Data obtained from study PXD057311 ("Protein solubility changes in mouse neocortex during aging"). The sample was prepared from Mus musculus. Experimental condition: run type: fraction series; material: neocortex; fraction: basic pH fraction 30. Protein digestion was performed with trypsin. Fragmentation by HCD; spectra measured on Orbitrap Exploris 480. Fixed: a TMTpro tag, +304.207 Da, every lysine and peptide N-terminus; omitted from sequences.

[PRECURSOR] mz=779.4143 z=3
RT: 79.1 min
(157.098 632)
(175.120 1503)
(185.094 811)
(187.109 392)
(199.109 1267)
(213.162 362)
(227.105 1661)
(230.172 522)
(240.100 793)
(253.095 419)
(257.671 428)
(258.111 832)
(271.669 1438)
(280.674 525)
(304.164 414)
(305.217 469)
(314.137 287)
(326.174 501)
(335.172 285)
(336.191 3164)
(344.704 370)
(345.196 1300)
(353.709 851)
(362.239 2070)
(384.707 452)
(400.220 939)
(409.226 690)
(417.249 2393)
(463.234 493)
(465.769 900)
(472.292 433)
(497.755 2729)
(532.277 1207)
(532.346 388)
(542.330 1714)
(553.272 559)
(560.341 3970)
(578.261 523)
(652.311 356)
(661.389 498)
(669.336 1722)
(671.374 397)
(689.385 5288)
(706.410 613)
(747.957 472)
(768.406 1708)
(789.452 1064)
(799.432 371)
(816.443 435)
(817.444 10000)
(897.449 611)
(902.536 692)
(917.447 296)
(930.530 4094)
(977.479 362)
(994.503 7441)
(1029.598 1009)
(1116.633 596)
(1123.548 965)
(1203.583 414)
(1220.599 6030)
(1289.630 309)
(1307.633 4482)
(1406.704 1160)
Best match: GPTEQLVSPEPEVHDIER (very strong)
Calculated mass: 2335.1980 Da | Precursor error: +9.8 ppm | Share of listed intensity explained: 86% | From protein: Protein phosphatase 1A (Ppm1a, P49443) | Protein positions: 209-226 | Order not fixed by the main ion series: P2-T3
Assignments:
* 157.098 = internal-SP-CO
* 175.120 = y1
* 185.094 = internal-SP
* 187.109 = internal-VS
* 199.109 = internal-PT
* 213.162 = internal-LV
* 227.105 = internal-PE
* 240.100 = internal-EQ-H2O
* 253.095 = internal-HD
* 258.111 = internal-EQ
* 304.164 = y2
* 305.217 = cleaved tag
* 314.137 = internal-SPE
* 326.174 = internal-PEV
* 335.172 = y5++
* 362.239 = b1
* 384.707 = y6++
* 400.220 = y3-NH3
* 417.249 = y3
* 463.234 = internal-PEVH
* 497.755 = y8++
* 532.277 = y4
* 532.346 = a3
* 542.330 = b3-H2O
* 553.272 = y9-H2O++
* 560.341 = b3
* 578.261 = internal-PEVHD
* 652.311 = y5-NH3
* 661.389 = a4
* 669.336 = y5
* 671.374 = b4-H2O
* 689.385 = b4
* 768.406 = y6
* 789.452 = a5
* 799.432 = b5-H2O
* 817.444 = b5
* 897.449 = y7
* 902.536 = a6
* 930.530 = b6
* 977.479 = y8-NH3
* 994.503 = y8
* 1029.598 = b7
* 1116.633 = b8
* 1123.548 = y9
* 1203.583 = y10-NH3
* 1220.599 = y10
* 1289.630 = y11-H2O
* 1307.633 = y11
* 1406.704 = y12